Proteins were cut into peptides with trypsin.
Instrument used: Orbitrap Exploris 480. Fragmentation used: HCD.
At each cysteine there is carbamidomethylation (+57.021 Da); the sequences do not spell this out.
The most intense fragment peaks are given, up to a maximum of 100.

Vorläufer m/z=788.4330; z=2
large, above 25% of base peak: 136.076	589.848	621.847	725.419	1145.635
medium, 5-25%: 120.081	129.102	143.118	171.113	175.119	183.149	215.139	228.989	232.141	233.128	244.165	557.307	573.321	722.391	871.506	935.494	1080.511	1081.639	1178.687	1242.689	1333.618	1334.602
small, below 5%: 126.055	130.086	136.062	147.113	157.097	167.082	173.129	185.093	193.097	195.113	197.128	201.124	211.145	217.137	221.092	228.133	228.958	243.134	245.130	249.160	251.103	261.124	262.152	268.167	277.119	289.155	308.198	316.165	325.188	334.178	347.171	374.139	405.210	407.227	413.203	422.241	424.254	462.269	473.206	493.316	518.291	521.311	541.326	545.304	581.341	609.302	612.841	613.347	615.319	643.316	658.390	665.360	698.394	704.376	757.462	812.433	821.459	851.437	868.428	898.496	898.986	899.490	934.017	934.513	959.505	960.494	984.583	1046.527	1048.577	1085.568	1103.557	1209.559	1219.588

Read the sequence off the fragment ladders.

Neutral mass 1574.851 Da (precursor m/z 788.4330, 2+).

For the y series, read from the C-terminus and start from water plus a proton (19.018):
y1 175.119: +156.101 = R
y2 262.152: +87.033 = S
y4 462.269: +200.117 = perhaps L/I + S, or T + V (order unknown)
y5 609.302: +147.033 = M(+15.99)
y6 722.391: +113.089 = L/I
y7 821.459: +99.068 = V
y8 935.494: +114.035 = N
y9 1048.577: +113.083 = L/I
y10 1145.635: +97.058 = P
y11 1242.689: +97.054 = P
From the final y ion to the whole peptide (MH+): 333.17 = a gap, not read here

b series, N-terminal end first, starting from the mass of a proton (1.007):
b2 171.113: +170.106 = perhaps A + V, or G + L/I (order unknown)
b3 334.178: +163.065 = Y

Partial sequence: (170.106 Da)YPPLNVLM(+15.99)(200.117 Da)SR. Any L could be I.

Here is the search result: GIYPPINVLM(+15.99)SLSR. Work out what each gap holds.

170.106 = GI (calculated 170.106)
200.117 = SL (calculated 200.116)
The peptide's calculated mass is 1574.849 Da.

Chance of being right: 99%
Ion assignments:
  175.119 y1
  262.152 y2
  462.269 y4
  609.302 y5
  722.391 y6
  821.459 y7
  935.494 y8
  1048.577 y9
  1145.635 y10
  573.321 y10++
  1242.689 y11
  621.847 y11++
  171.113 b2
  334.178 b3
  545.304 y5-CH4SO
  658.390 y6-CH4SO
  704.376 y6-H2O
  757.462 y7-CH4SO
  871.506 y8-CH4SO
  984.583 y9-CH4SO
  1081.639 y10-CH4SO
  1178.687 y11-CH4SO
  589.848 y11-CH4SO++
  612.841 y11-H2O++
  316.165 b3-H2O
  143.118 a2
  173.129 int SL-CO
  183.149 int PI-CO
  195.113 int PP
  201.124 int SL
  211.145 int PI
  228.133 int IN
  233.128 int YP-CO
  261.124 int YP
  308.198 int PPI
  325.188 int PIN
  422.241 int PPIN
  424.254 int PINV
  521.311 int PPINV
  136.076 Y immonium
  613.347 y11-H2O++ iso1